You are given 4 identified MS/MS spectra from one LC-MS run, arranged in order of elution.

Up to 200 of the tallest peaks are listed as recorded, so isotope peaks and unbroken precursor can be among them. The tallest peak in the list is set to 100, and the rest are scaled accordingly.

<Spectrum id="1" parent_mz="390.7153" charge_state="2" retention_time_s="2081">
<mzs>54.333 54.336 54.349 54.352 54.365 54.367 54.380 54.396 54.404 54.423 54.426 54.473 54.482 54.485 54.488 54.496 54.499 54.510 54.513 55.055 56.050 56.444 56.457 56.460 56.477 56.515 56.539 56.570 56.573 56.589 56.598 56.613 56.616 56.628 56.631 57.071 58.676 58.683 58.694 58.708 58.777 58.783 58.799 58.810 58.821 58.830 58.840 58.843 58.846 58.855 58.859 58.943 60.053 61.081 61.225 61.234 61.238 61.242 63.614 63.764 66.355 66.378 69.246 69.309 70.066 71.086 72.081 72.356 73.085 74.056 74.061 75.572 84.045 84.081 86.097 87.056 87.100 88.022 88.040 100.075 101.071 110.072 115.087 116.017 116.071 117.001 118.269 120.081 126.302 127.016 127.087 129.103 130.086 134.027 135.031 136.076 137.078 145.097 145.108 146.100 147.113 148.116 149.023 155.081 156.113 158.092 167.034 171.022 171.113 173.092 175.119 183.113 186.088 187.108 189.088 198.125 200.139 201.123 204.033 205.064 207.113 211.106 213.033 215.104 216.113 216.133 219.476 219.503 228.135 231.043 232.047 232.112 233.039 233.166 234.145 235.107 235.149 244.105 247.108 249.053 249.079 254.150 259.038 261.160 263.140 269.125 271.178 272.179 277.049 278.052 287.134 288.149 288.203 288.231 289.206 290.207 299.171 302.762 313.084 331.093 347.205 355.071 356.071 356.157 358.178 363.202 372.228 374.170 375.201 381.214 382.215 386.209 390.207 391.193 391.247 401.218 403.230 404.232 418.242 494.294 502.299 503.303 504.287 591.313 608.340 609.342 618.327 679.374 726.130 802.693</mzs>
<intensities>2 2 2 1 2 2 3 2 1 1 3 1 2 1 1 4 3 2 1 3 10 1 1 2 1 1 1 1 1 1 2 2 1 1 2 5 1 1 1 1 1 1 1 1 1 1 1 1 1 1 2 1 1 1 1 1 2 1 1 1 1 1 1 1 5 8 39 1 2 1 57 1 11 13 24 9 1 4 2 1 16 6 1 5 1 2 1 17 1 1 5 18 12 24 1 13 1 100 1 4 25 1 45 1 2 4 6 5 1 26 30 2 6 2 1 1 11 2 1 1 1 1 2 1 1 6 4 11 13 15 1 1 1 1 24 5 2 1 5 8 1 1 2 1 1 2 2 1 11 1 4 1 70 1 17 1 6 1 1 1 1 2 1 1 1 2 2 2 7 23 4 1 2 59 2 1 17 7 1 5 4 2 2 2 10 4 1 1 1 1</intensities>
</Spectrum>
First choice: TANLFSK - confident, 99%
Labelled peaks: a1 74.061; imm(K-NH3) 84.081; imm(L/I) 86.097; imm(N) 87.056; imm(L/I) isotope 87.100; imm(F) 120.081; y1-H2O 129.103; y1-NH3 130.086; a2 145.097; a2 isotope 146.100; y1 147.113; y1 isotope 148.116; b2-H2O 155.081; b2 173.092; y2-H2O 216.133; y2 234.145; y2 isotope 235.149; b3-H2O 269.125; b3 287.134; int(ANL) 299.171; y3-H2O 363.202; int(NLF) 375.201; y3 381.214; y3 isotope 382.215; y4 494.294; y5-NH3 591.313; y5 608.340; y5 isotope 609.342; y6 679.374

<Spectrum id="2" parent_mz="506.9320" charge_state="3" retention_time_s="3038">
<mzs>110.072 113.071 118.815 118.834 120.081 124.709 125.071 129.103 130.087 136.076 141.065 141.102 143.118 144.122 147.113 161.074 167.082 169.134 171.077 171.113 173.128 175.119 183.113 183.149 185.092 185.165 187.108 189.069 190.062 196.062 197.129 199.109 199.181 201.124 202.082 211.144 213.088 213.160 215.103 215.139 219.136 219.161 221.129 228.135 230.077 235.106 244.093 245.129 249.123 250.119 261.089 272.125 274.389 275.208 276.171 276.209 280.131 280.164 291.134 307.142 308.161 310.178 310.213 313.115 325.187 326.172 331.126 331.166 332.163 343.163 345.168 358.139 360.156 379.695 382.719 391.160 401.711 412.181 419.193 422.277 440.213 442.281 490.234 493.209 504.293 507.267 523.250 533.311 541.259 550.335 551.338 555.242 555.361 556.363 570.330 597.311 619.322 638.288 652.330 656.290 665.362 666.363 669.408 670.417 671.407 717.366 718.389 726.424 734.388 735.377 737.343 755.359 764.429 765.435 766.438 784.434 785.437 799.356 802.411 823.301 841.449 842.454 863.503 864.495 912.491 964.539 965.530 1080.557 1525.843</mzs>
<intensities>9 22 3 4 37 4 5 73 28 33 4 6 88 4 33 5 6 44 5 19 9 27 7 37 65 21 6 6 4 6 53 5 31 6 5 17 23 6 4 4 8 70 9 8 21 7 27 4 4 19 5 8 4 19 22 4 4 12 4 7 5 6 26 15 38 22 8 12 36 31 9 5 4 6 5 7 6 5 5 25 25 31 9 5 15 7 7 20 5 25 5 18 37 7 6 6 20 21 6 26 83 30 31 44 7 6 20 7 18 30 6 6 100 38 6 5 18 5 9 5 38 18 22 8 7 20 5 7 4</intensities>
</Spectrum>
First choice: DPLNDTVVDQFKK - confident, 98%
Labelled peaks: imm(F) 120.081; y1-H2O 129.103; y1-NH3 130.087; y1 147.113; a2 185.092; b2 213.088; y2 275.208; y2 isotope 276.209; b3-H2O 308.161; int(NDT-H2O) 313.115; int(PLN) 325.187; b3 326.172; int(NDT) 331.126; int(LND) 343.163; y6(2+) 382.719; int(DQF) 391.160; y3 422.277; b4 440.213; y4-NH3 533.311; int(PLNDT) 541.259; y4 550.335; y4 isotope 551.338; b5 555.242; y10(2+) 597.311; b6 656.290; y5 665.362; y5 isotope 666.363; b7-H2O 737.343; b7 755.359; y6 764.429; y6 isotope 765.435; y6 2nd isotope 766.438; y7 863.503; y8 964.539

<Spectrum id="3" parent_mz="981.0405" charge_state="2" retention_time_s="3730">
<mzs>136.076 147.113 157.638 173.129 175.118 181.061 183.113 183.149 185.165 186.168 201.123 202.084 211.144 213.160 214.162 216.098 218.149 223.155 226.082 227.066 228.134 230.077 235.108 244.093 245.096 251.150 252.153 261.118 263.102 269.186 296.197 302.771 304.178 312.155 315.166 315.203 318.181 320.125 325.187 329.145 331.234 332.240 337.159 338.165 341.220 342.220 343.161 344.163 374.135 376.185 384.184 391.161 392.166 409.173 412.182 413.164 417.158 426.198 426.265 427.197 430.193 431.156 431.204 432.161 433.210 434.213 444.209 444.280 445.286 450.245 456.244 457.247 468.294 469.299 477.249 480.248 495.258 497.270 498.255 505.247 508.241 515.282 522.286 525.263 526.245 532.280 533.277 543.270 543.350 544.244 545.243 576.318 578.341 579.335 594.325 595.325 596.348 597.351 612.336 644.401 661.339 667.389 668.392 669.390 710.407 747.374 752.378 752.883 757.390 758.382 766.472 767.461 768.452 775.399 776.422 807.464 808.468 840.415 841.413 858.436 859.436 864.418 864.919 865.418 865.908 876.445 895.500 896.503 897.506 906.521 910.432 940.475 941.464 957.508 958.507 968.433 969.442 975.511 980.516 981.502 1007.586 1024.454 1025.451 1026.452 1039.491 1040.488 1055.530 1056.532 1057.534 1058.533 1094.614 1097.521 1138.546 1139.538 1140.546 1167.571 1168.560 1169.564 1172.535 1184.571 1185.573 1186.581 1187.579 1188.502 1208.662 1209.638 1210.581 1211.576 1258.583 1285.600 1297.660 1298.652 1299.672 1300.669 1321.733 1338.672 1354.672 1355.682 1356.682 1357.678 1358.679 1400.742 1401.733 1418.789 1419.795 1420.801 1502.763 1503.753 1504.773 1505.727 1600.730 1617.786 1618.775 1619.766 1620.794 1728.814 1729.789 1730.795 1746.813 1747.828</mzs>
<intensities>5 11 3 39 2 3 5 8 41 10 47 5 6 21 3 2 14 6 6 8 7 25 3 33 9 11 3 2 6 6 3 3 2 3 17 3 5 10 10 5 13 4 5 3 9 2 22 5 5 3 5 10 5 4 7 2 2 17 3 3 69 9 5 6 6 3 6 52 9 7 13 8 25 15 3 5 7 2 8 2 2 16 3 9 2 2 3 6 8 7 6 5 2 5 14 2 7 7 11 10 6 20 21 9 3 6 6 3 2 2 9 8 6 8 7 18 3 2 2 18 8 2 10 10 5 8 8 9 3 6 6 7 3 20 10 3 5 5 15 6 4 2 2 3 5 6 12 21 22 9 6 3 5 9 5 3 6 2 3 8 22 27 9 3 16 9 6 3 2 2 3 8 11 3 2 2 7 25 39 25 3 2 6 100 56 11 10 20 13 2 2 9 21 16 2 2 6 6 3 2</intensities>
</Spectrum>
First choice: TVNDIPINSTVYTVPSLK - probable, 90%
Labelled peaks: imm(Y) 136.076; y1 147.113; a2 173.129; b2-H2O 183.113; b2 201.123; b3 315.166; int(PIN) 325.187; int(VND) 329.145; int(NDI) 343.161; int(NDI) isotope 344.163; b4-H2O 412.182; b4-NH3 413.164; y4-H2O 426.265; b4 430.193; y4 444.280; y4 isotope 445.286; a5 515.282; b5-H2O 525.263; b5-NH3 526.245; b5 543.270; y5 543.350; int(PINSTV) 612.336; y6 644.401; y7 807.464; y7 isotope 808.468; y8 906.521; y9 1007.586; b10 1055.530; y10 1094.614; y11 1208.662; b12-H2O 1299.672; b12-H2O isotope 1300.669; y12 1321.733; y13 1418.789; y13 isotope 1419.795; y13 2nd isotope 1420.801

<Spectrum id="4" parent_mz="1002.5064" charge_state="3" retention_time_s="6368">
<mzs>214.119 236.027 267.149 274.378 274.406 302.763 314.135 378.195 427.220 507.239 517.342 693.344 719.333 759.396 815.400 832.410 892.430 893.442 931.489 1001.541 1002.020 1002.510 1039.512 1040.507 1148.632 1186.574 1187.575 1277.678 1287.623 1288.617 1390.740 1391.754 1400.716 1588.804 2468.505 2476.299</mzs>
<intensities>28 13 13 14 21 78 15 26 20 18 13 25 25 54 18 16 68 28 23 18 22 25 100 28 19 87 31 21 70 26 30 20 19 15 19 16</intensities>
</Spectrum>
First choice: VNYENVIVTEITETLTFFAQSVESGSK - probable, 90%
Labelled peaks: b2 214.119; y4 378.195; y5 507.239; y7 693.344; b6 719.333; b7-NH3 815.400; b7 832.410; y9 892.430; b8 931.489; precursor(3+) 1002.510; y10 1039.512; y10 isotope 1040.507; y11 1186.574; y11 isotope 1187.575; y12 1287.623; y12 isotope 1288.617; y13 1400.716; b14-NH3 1588.804

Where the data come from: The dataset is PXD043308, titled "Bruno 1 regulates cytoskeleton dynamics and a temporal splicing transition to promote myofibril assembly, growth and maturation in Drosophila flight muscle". Sampled organism(s): Drosophila melanogaster. The digesting enzyme was trypsin. Precursors were fragmented using HCD; instrument: Q Exactive HF.